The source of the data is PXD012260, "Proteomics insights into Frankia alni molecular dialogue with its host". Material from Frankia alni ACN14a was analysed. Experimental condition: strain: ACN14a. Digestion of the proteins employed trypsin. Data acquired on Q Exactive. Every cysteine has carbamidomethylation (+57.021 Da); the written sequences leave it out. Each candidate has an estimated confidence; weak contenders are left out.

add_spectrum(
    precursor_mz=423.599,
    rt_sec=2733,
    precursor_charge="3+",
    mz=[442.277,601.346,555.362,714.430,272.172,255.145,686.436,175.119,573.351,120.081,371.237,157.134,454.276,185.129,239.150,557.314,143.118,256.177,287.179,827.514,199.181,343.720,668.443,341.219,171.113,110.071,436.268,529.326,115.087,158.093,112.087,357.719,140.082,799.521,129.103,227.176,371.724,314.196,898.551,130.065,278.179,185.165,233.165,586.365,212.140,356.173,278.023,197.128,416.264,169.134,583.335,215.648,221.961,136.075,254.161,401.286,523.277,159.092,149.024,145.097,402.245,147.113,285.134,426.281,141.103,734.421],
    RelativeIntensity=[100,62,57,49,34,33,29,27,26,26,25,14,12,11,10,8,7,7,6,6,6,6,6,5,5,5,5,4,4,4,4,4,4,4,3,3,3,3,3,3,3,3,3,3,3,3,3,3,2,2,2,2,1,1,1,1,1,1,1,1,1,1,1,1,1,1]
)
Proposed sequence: VRPTFLLAVPR, 99%
Modifications: none | Species: Frankia alni | Order not shown by the fragments: V1-R2, P3-T4
Ion assignments:
* 175.119 = y1
* 272.172 = y2
* 371.237 = y3
* 442.277 = y4
* 555.362 = y5
* 668.443 = y6
* 256.177 = b2
* 454.276 = b4
* 601.346 = b5
* 714.430 = b6
* 357.719 = b6++
* 827.514 = b7
* 898.551 = b8
* 158.093 = y1-NH3
* 254.161 = y2-H2O
* 255.145 = y2-NH3
* 239.150 = b2-NH3
* 120.081 = b2-NH3++
* 436.268 = b4-H2O
* 583.335 = b5-H2O
* 426.281 = a4
* 573.351 = a5
* 686.436 = a6
* 799.521 = a7
* 143.118 = AV-CO internal
* 157.134 = LA-CO internal
* 169.134 = VP-CO internal
* 171.113 = AV internal
* 185.129 = LA internal
* 197.128 = VP internal
* 199.181 = LL-CO internal
* 227.176 = LL internal
* 112.087 = imm(R-NH3)